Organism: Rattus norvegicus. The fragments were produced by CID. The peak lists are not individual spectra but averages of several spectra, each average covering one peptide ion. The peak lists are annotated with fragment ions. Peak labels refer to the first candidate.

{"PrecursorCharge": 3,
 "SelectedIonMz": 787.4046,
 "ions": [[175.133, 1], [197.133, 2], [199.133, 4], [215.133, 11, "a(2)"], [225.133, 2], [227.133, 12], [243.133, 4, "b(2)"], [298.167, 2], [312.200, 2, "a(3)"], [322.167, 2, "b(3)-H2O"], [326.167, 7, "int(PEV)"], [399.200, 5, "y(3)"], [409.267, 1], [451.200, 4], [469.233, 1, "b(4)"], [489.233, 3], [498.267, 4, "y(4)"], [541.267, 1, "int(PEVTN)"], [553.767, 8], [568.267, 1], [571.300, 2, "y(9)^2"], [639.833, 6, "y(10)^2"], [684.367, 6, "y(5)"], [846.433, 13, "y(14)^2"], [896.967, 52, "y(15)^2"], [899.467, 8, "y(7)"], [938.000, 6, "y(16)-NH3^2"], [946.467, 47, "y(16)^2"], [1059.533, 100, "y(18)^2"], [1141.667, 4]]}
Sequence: ELPEVTNSVLHEINTWVSHR, 99%
Calculated mass: 2359.1921 Da | Cleavages seen: 10 of 19 | Protein's organism: Rattus norvegicus | Stretches of unproven order: E1-L2, P3-E4, N7-L10, E12-I13, N14-T15, S18-R20